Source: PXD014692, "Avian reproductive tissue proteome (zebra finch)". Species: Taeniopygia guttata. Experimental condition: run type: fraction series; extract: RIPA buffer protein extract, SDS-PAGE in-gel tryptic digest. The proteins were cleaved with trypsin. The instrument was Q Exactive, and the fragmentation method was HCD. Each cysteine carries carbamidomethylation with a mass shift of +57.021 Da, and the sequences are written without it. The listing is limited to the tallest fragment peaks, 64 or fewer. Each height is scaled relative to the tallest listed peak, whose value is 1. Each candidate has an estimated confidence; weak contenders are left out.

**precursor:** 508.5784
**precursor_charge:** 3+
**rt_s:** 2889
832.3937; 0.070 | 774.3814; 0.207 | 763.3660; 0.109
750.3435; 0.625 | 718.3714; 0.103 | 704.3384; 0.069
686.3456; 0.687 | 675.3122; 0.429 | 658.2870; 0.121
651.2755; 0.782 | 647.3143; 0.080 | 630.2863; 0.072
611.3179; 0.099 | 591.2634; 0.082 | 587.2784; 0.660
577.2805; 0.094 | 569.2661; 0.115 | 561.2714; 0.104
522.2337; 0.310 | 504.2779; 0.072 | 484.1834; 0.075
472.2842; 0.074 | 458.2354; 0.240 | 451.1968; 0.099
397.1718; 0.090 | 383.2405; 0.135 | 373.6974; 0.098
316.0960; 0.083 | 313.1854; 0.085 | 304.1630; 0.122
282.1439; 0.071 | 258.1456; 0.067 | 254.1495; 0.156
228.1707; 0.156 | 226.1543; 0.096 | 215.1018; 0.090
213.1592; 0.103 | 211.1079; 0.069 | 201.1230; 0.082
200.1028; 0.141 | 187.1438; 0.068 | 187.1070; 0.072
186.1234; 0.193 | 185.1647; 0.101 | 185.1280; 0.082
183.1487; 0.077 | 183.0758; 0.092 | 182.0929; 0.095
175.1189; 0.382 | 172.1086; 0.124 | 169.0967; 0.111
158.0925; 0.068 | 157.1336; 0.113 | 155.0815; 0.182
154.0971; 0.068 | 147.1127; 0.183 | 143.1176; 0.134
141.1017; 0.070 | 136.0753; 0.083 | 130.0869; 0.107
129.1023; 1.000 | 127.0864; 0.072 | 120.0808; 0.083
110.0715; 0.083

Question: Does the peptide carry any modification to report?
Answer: Yes, namely oxidation on M5 and oxidation on M11.

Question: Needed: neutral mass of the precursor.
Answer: (m/z − 1.00728) × 3 = 1522.713 Da.

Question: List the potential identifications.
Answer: {"VKEGM(+15.99)NVVEAM(+15.99)ER": "high, 99%"}

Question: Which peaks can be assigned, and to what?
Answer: {"y(1)-NH3": 158.0925, "y(1)": 175.1189, "b(2)": 228.1707, "y(2)": 304.1630, "internal NVV": 313.1854, "y(3)": 451.1968, "y(4)-CH4SO": 458.2354, "y(4)": 522.2337, "b(5)": 561.2714, "y(5)-CH4SO": 587.2784, "b(6)-CH4SO": 611.3179, "a(6)": 647.3143, "y(5)": 651.2755, "b(6)-NH3": 658.2870, "b(6)": 675.3122, "y(6)-CH4SO": 686.3456, "y(6)": 750.3435, "b(7)": 774.3814, "y(7)-NH3": 832.3937}

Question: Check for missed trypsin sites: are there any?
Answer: It contains 1, located after K2.

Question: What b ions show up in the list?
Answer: b2, b5, b6 and b7.

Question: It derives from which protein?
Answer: Peptidyl-prolyl cis-trans isomerase (PPIA, B5G3G8), residues 150 to 162; number of other genes with the same peptide: 1.